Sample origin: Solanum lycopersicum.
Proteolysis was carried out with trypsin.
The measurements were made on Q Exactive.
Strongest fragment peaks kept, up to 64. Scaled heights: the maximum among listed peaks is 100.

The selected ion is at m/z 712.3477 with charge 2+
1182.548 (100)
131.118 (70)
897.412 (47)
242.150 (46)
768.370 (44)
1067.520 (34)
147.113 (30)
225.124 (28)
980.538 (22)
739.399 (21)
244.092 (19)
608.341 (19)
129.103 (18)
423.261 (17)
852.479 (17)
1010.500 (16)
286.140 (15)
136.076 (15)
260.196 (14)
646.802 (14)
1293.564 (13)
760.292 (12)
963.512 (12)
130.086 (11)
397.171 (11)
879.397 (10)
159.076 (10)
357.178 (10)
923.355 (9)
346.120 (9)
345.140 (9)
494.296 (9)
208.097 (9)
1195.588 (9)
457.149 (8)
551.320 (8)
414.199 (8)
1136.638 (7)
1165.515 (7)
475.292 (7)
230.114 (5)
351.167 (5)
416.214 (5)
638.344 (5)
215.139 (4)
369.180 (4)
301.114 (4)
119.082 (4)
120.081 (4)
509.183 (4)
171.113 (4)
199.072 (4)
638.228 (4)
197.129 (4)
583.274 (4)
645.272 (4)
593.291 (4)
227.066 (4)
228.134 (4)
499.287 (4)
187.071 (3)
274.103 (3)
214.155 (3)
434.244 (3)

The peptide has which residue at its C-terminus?
That is lysine (K).

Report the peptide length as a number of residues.
Its length is 13 residues.

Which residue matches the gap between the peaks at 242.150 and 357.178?
Here the gap is 115.028, a match for aspartate (D) with its residue mass of 115.027.

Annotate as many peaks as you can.
1182.548 y11, 897.412 y8, 242.150 b2, 768.370 y7, 1067.520 y10, 147.113 y1, 225.124 b2-NH3, 244.092 int. QD, 608.341 y6, 129.103 y1-H2O, 423.261 y3, 1010.500 y9, 286.140 int. DGL, 136.076 imm Y, 260.196 y2, 646.802 y12-H2O++, 130.086 y1-NH3, 397.171 b4-NH3, 879.397 y8-H2O, 357.178 b3, 346.120 int. C(+57.02)GGA, 494.296 y4, 551.320 y5, 414.199 b4, 1165.515 y11-NH3, 301.114 int. QDG, 171.113 int. GL, 214.155 a2

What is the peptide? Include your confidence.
{"LQDGLEC(+57.02)GGAYIK": "secure"}

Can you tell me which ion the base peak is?
m/z 1182.548 is assigned as y11, that is, the last 11 residues (DGLECGGAYIK), charge 1+.

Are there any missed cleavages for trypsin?
Count: 0.

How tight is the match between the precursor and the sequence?
theoretical_mz=712.3479; error=-0.3 ppm.